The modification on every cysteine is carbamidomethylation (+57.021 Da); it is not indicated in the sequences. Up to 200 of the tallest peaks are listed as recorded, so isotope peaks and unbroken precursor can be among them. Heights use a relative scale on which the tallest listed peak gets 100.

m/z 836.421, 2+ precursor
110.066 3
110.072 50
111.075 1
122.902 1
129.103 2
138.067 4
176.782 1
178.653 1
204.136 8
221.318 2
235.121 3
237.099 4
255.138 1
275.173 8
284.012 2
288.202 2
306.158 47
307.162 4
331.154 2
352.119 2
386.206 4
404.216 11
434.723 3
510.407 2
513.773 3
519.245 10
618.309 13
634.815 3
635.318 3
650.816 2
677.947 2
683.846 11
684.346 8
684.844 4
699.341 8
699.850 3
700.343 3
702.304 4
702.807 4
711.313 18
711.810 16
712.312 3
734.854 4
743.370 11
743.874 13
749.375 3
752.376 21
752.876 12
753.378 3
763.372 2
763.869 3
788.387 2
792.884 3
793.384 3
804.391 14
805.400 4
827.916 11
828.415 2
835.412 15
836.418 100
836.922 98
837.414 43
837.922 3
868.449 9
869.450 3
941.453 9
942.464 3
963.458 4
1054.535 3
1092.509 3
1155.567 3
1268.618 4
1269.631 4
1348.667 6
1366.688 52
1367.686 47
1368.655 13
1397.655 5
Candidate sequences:
#1 PAHPNTLHWVDEAGK	0.99
Matched intensity: 78% | Cleavages seen: 13 of 14
Peak identities: immonium H 110.072; immonium H 13C 111.075; y_1-H2O 129.103; y_2 204.136; internal HP 235.121; y_3 275.173; b_3 306.158; b_3 13C 307.162; y_4-H2O 386.206; y_4 404.216; b_8++ 434.723; y_5 519.245; b_6 618.309; b_11++ 634.815; y_11++ 635.318; y_12++ 683.846; y_12++ 13C 684.346; y_12++ 13C2 684.844; b_12++ 699.341; b_13++ 734.854; y_13-H2O++ 743.370; y_13-NH3++ 743.874; internal PNTLHW 749.375; y_13++ 752.376; y_13++ 13C 752.876; y_13++ 13C2 753.378; b_14++ 763.372; b_14++ 13C 763.869; y_7 804.391; y_7 13C 805.400; p-NH3++ 827.916; p-NH3++ 13C 828.415; p++ 836.418; p++ 13C 836.922; b_8 868.449; b_8 13C 869.450; y_8 941.453; y_8 13C 942.464; b_9 1054.535; y_10 1155.567; b_11 1268.618; b_11 13C 1269.631; y_12-H2O 1348.667; y_12 1366.688; y_12 13C 1367.686; b_12 1397.655

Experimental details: This one is from Homo sapiens. Fragmentation used: HCD.